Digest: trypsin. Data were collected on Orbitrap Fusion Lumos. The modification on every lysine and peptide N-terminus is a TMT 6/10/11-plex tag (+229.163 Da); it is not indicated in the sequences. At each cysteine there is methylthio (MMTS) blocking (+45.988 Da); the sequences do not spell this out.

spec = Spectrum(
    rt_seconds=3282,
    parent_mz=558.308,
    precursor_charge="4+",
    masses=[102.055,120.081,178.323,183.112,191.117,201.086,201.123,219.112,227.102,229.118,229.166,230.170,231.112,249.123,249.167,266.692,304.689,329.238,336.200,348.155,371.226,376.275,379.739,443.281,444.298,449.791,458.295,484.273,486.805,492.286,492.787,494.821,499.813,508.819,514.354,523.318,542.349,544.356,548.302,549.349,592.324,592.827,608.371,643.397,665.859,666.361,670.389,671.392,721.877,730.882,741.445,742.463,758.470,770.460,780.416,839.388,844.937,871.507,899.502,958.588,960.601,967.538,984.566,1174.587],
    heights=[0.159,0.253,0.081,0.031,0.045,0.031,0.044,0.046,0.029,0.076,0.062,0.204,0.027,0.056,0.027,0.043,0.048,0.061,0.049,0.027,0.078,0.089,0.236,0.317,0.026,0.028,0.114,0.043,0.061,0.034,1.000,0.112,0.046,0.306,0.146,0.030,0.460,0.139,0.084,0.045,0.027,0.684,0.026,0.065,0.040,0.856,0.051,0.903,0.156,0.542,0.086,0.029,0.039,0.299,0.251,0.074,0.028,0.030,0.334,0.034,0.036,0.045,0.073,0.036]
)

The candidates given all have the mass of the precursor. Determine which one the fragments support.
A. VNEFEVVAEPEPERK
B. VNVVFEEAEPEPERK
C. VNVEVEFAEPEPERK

Answer: C
Matching the b and y ions to the spectrum gives 9 for A, 12 for B and 17 for C.

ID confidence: near certain, 99%
Peak labels:
102.06 → imm E
120.08 → imm F
191.12 → internal FA-CO
201.09 → internal AE
201.12 → internal VE-CO
219.11 → internal FA
227.10 → internal EP
229.12 → internal VE
230.17 → intact tag
266.69 → y2^2
329.24 → b1
348.16 → internal EFA
371.23 → y4-NH3^2
376.28 → y1
379.74 → y4^2
443.28 → b2
484.27 → y6-NH3^2
492.79 → y6^2
514.35 → a3
542.35 → b3
548.30 → y7-H2O^2
592.83 → y8^2
643.40 → a4
666.36 → y9^2
671.39 → b4
721.88 → y10-H2O^2
730.88 → y10^2
741.45 → y4-NH3
742.46 → a5
758.47 → y4
770.46 → b5
780.42 → y11^2
844.94 → y12^2
871.51 → a6
899.50 → b6
967.54 → y6-NH3
984.57 → y6